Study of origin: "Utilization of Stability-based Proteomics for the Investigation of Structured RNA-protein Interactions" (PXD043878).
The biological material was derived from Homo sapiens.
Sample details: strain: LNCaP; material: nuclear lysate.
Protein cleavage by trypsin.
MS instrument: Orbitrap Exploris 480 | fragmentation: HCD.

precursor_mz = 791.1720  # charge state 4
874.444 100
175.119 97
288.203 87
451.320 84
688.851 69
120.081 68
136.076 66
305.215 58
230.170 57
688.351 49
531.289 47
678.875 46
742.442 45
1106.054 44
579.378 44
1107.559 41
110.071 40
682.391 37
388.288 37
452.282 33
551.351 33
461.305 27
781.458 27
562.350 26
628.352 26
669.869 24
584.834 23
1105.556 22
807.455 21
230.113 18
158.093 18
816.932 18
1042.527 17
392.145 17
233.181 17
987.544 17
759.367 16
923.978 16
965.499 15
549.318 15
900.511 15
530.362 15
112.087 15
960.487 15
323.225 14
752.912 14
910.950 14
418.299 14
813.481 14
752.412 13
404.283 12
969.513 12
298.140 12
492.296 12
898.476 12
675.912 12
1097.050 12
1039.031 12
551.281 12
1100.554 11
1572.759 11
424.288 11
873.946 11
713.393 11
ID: (tmtpro)-MDK(tmtpro)NASTFEDVTQVSSAYQK(tmtpro), 0.99
PTMs: a TMTpro tag on the N-terminus, a TMTpro tag on K3 and a TMTpro tag on K20
Chemical formula: C119[13C]21H224N28[15N]6O45S
Precursor error: +1.8 ppm
Bond coverage: 16 of 19
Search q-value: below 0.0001
Species: Homo sapiens
Precursor neutral mass: 3160.659 Da
Stretches of unproven order: M1-D2, T12-V14
Fragment matches: 874.444 is b10++; 451.320 is y1; 120.081 is imm(F); 136.076 is imm(Y); 305.215 is tag ion; 678.875 is b7++; 742.442 is y3; 579.378 is y2; 562.350 is y2-NH3; 628.352 is b6++; 669.869 is b7-H2O++; 584.834 is b5++; 816.932 is b9++; 392.145 is int. FED; 987.544 is y6; 923.978 is b11++; 965.499 is b12-H2O++; 549.318 is b4++; 900.511 is y5; 752.912 is b8++ isotope; 813.481 is y4; 752.412 is b8++; 492.296 is b3++; 551.281 is b2